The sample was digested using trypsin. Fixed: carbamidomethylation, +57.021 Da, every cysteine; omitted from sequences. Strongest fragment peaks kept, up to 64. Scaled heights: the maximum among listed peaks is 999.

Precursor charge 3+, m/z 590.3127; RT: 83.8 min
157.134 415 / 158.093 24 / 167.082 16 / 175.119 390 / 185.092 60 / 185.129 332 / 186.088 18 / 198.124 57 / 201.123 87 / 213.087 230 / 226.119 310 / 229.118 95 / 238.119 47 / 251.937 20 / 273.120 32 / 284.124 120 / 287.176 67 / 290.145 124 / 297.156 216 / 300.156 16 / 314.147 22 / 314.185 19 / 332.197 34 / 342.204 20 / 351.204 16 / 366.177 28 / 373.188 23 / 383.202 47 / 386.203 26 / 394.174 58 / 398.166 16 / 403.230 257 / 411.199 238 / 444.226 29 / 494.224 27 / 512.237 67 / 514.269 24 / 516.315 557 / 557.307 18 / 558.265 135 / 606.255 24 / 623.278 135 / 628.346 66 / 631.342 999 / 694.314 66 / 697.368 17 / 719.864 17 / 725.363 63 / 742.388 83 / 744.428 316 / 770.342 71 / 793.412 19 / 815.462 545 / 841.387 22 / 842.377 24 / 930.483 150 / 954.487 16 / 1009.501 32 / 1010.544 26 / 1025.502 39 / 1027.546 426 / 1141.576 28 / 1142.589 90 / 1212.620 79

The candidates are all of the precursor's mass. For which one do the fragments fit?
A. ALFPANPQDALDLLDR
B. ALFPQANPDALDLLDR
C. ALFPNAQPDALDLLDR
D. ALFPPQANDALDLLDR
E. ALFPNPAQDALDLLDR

Option B. Count of matched b and y ions: 12 for A, 18 for B, 15 for C, 12 for D and 12 for E.

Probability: 99%
Fragment assignments:
a2: 157.134
y1-17: 158.093
y1: 175.119
int PD-28: 185.092
b2: 185.129
int AN: 186.088
int PQ-28: 198.124
int LD-28: 201.123
int PD: 213.087
int PQ: 226.119
int LD: 229.118
y2-17: 273.120
int PDA: 284.124
y2: 290.145
int PQA: 297.156
int DAL: 300.156
int QAN: 314.147
b3-18: 314.185
b3: 332.197
int LDL: 342.204
int FPQ: 373.188
y3-17: 386.203
int ANPD: 398.166
y3: 403.230
int PQAN: 411.199
int FPQA: 444.226
int PDALD: 512.237
y9^2: 514.269
y4: 516.315
b5: 557.307
int PQANPD: 623.278
b6: 628.346
y5: 631.342
b7-17: 725.363
b7: 742.388
y6: 744.428
y7: 815.462
y8: 930.483
b10: 1025.502
y9: 1027.546
y10: 1141.576
y11: 1212.620